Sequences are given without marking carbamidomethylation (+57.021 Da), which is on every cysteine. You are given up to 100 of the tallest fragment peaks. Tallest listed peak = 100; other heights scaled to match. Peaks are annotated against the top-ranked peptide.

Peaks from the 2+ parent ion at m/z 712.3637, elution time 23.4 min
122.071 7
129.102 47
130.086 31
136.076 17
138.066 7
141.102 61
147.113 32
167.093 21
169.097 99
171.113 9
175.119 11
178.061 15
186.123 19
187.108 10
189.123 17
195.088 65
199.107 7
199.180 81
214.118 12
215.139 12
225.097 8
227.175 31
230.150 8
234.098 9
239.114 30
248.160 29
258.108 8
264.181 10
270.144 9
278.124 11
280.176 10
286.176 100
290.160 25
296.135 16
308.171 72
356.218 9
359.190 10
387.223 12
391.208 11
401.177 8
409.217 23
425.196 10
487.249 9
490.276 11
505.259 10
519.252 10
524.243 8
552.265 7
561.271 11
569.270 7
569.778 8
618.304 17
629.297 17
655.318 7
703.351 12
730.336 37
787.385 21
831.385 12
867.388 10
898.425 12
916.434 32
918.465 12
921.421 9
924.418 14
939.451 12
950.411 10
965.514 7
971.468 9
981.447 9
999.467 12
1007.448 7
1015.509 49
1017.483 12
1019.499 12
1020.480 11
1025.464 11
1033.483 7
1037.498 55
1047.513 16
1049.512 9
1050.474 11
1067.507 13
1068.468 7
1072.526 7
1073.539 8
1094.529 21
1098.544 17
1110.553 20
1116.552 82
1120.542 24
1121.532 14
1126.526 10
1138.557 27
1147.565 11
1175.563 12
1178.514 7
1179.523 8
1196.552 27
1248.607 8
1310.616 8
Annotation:
m/z 189.12: y2
m/z 286.18: y3
m/z 387.22: y4
m/z 787.39: y7
m/z 916.43: y8
m/z 1015.51: y9
m/z 1116.55: y10
m/z 171.11: b2
m/z 308.17: b3
m/z 409.22: b4
m/z 1037.50: b9
m/z 519.25: b9++
m/z 1138.56: b10
m/z 569.78: b10++
m/z 618.30: b11++
m/z 898.43: y8-H2O
m/z 1098.54: y10-H2O
m/z 290.16: b3-H2O
m/z 391.21: b4-H2O
m/z 490.28: b5-H2O
m/z 1019.50: b9-H2O
m/z 1020.48: b9-NH3
m/z 1120.54: b10-H2O
m/z 1121.53: b10-NH3
m/z 280.18: a3
m/z 1110.55: a10
m/z 703.35: precursor-H2O++
m/z 270.14: TPA internal
m/z 278.12: GHT-H2O internal
m/z 296.14: GHT internal
m/z 401.18: RED internal
Peptide call: IGHTVEREDTPAV (confidence 0.99)
Calculated mass: 1422.7103 Da
Intensity explained: 39%
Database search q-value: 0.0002
Protein match: Large ribosomal subunit protein uL30 (rpmD, B4F1K2)
Location: 32-44
Order not fixed by the main ion series: I1-G2, R7-D9, A12-V13

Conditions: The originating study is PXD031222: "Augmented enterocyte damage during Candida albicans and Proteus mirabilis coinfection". The study covers Candida albicans and Proteus mirabilis HI4320. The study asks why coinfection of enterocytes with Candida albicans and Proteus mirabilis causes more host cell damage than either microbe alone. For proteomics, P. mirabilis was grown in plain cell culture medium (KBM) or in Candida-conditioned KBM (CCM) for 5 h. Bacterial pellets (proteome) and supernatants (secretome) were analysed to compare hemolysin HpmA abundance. The enzyme used for digestion was trypsin. Instrument used: Q Exactive HF.